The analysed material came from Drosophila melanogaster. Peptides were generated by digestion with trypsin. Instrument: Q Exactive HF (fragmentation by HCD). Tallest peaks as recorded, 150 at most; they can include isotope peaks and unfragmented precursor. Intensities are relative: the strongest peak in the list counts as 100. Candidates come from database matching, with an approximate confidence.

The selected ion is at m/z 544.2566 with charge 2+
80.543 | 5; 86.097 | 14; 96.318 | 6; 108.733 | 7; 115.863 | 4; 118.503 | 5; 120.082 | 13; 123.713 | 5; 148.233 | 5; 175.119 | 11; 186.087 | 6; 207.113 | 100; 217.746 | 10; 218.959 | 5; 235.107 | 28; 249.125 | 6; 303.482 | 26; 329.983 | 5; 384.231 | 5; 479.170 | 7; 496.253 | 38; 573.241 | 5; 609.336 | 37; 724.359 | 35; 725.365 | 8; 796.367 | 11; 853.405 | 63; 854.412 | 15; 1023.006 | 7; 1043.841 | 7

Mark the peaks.
86.10 imm L/I, 120.08 imm F, 175.12 y1, 207.11 a2, 235.11 b2, 496.25 y4, 609.34 y5, 724.36 y6, 725.37 y6 13C, 853.41 y7, 854.41 y7 13C

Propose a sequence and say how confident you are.
  SFEDIGTYR, probability 99%

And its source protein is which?
Ras-like protein 1 (Ras85D, P08646), residues 89 to 97.

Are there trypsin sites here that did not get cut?
Missed cleavages: none.

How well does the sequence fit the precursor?
theoretical_mz=544.2564; error=+0.4 ppm.

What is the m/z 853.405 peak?
m/z 853.405 is labelled y7, which refers to the last 7 residues (EDIGTYR), charge 1+.